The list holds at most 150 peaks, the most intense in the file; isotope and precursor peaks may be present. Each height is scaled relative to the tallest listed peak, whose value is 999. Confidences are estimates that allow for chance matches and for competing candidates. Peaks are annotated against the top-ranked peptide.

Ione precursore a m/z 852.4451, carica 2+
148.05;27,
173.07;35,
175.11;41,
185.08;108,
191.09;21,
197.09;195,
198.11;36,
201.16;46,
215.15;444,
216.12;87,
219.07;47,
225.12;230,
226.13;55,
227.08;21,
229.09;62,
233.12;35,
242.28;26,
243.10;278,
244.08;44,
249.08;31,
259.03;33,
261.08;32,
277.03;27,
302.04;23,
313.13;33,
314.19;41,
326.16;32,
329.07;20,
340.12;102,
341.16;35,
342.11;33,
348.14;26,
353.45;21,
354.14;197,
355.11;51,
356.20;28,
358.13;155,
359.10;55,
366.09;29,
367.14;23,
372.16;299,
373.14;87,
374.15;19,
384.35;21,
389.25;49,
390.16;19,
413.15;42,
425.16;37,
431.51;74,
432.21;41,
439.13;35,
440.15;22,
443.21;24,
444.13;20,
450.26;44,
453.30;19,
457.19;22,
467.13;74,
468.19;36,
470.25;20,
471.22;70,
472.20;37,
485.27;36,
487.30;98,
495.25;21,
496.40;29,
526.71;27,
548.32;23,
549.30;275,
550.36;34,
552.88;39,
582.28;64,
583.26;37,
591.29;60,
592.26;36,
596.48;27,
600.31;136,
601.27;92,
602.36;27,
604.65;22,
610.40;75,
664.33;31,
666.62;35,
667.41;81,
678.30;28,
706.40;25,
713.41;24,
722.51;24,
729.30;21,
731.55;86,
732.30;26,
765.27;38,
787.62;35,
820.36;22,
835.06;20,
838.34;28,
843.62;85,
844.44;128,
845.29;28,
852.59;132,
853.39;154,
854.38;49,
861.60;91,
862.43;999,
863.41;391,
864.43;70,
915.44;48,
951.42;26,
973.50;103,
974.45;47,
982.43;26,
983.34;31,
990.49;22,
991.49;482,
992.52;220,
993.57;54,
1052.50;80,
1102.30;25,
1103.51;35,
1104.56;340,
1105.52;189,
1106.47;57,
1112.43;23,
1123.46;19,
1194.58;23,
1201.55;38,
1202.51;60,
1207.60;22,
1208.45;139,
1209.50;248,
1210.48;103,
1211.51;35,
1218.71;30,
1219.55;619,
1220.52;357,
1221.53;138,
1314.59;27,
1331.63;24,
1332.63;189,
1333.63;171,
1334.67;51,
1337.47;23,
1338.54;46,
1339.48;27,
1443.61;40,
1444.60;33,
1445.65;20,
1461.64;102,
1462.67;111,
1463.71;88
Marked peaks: 185.08 y1 +R(+10), 314.19 y2 +E, 413.15 y3 +V, 549.30 y4 +K(+8), 664.33 y5 +D, 862.43 y7 +PT, 991.49 y8 +E, 1104.56 y9 +I, 1219.55 y10 +D, 1332.63 y11 +I, 1461.64 y12 +E, 731.55 y12(2+), 243.10 b2 +EI, 372.16 b3 +E, 485.27 b4 +I, 600.31 b5 +D, 713.41 b6 +I, 973.50 y8-18, 487.30 y8-18(2+), 1201.55 y10-18, 225.12 b2-18, 354.14 b3-18, 467.13 b4-18, 582.28 b5-18, 215.15 a2, 457.19 a4, 843.62 precursor-18(2+), 355.11 b3-18 13C, 373.14 b3 13C, 550.36 y4 13C, 863.41 y7 13C, 992.52 y8 13C, 1105.52 y9 13C, 1220.52 y10 13C, 1333.63 y11 13C, 1462.67 y12 13C
ID: EIEIDIEPTDK(+8)VER(+10) - near certain
Error: +0.7 ppm
Bonds covered: 11 of 13
Protein: Ubiquitin-like protein NEDD8 (NEDD8, Q15843)
Organism: Homo sapiens
Observed mass: 1702.876 Da
Order taken from the database: E1-I2, P8-T9

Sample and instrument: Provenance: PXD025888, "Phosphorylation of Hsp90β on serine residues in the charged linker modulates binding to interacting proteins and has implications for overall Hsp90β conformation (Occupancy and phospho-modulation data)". The sample was taken from Homo sapiens. The instrument was Orbitrap Fusion. Fragment m/z values are accurate only to about 0.5.